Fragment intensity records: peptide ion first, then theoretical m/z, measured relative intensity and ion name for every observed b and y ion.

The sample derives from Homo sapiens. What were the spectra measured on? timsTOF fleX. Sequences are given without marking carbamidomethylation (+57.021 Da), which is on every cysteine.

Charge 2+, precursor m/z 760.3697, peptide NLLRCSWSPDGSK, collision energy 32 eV
228.13 = 74.8% (b2), 291.17 = 51.4% (y3), 341.22 = 82.2% (b3), 1179.52 = 45.8% (y10), 1292.61 = 100.0% (y11),
1373.63 = 71.0% (b12)

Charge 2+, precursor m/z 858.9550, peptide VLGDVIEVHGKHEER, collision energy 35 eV
484.28 = 60.2% (b5), 570.26 = 43.9% (y4), 755.38 = 100.0% (y6), 825.47 = 27.6% (b8), 1120.55 = 70.8% (y9),
1147.65 = 17.9% (b11), 1233.63 = 35.8% (y10)

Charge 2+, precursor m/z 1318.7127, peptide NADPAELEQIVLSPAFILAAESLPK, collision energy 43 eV
715.40 = 83.7% (y7), 840.37 = 100.0% (b8), 968.43 = 69.4% (b9), 1081.52 = 18.4% (b10), 1180.58 = 40.8% (b11),
1256.72 = 83.7% (y12), 1293.67 = 42.8% (b12), 1343.76 = 18.4% (y13), 1380.70 = 77.5% (b13), 1456.84 = 100.0% (y14)

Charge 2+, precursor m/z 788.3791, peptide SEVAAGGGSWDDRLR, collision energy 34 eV
316.15 = 25.6% (b3), 387.19 = 96.3% (b4), 515.25 = 100.0% (b6), 559.33 = 53.7% (y4), 1017.43 = 52.4% (b11)

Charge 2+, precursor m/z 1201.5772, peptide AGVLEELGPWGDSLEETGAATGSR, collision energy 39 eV
341.22 = 27.3% (b4), 769.41 = 66.7% (b8), 1224.59 = 100.0% (b12), 1350.61 = 97.0% (y14), 1633.75 = 97.0% (y16)

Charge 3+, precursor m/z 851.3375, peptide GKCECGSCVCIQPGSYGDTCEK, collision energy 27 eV
557.23 = 50.7% (y10^2+), 709.28 = 55.1% (y6), 720.28 = 100.0% (b12^2+), 872.35 = 55.1% (y7), 922.37 = 39.0% (b16^2+),
1038.38 = 47.1% (b9), 1113.45 = 30.9% (y10), 1198.41 = 31.6% (b10), 1439.55 = 24.3% (b12)

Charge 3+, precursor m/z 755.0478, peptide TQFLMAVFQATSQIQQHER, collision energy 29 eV
304.16 = 11.5% (y2), 569.28 = 55.1% (y4), 621.31 = 69.2% (b5), 692.34 = 57.7% (b6), 821.92 = 100.0% (y14^2+),
887.44 = 64.1% (y15^2+), 943.98 = 100.0% (y16^2+), 1017.51 = 78.2% (y17^2+)

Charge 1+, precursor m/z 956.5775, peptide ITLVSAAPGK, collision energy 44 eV
301.19 = 45.2% (y3), 372.22 = 51.3% (y4), 427.29 = 100.0% (b4), 530.29 = 53.0% (y6), 585.36 = 43.5% (b6),
629.36 = 32.2% (y7), 656.40 = 87.0% (b7)